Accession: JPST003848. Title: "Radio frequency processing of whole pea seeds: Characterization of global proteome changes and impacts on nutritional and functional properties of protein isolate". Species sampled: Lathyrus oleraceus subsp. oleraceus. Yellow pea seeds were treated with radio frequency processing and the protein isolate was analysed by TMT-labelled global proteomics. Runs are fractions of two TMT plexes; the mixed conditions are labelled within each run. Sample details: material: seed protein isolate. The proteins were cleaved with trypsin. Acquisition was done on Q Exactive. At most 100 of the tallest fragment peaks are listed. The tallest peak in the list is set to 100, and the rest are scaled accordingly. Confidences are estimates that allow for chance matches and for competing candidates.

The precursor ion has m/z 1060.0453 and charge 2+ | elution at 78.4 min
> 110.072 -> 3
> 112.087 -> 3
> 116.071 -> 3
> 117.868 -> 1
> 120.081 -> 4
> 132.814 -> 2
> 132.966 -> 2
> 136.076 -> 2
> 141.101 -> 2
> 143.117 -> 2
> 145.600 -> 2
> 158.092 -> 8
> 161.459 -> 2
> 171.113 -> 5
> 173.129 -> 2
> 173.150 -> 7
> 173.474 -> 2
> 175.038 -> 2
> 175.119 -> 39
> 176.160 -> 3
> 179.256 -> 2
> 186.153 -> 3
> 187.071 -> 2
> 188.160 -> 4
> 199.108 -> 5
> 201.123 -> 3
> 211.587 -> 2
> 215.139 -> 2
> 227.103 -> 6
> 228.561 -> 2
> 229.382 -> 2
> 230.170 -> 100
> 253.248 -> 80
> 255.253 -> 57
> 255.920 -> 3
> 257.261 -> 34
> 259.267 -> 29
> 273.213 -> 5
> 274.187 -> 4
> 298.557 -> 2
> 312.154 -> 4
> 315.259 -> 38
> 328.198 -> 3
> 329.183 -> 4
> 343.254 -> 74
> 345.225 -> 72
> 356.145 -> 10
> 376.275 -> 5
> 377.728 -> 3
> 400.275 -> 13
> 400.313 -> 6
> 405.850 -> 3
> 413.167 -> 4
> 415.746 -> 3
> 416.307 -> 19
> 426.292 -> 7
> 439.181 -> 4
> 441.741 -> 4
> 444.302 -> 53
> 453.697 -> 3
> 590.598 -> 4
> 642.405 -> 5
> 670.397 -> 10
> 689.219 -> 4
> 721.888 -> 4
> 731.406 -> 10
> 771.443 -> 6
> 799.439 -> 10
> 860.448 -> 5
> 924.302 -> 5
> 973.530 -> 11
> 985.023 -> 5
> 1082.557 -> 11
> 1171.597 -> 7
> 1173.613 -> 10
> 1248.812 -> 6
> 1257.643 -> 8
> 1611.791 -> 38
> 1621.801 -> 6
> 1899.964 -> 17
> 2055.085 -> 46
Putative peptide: [TMT6plex]-LTPEEM[Oxidation]AEIESLADAVR (99%)
Modifications: a TMT 6/10/11-plex tag on the N-terminus and oxidation on M6
Chemical formula: C87[13C]4H152N21[15N]O33S
Precursor mass error: +2.0 ppm
Share of listed intensity explained: 54%
Bonds covered: 11 of 16
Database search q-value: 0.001
Precursor neutral mass: 2118.076 Da
Residues the ladder does not order: P3-E4, A7-E8, S11-D14
Interpreted peaks: tag ion (230.17); b1 (343.25); y3 (345.23); b2 (444.30); y1 (175.12); y15-CH4SO (1611.79); a1 (315.26); a2 (416.31); b8-CH4SO (1082.56); y9 (973.53); y7 (731.41); y11 (1173.61); b5 (799.44); b4 (670.40); int PEE (356.15); y1-NH3 (158.09); b2-H2O (426.29); a5 (771.44); a4 (642.41); y8 (860.45); y2 (274.19); y3-NH3 (328.20); Imm-R-NH3 (112.09)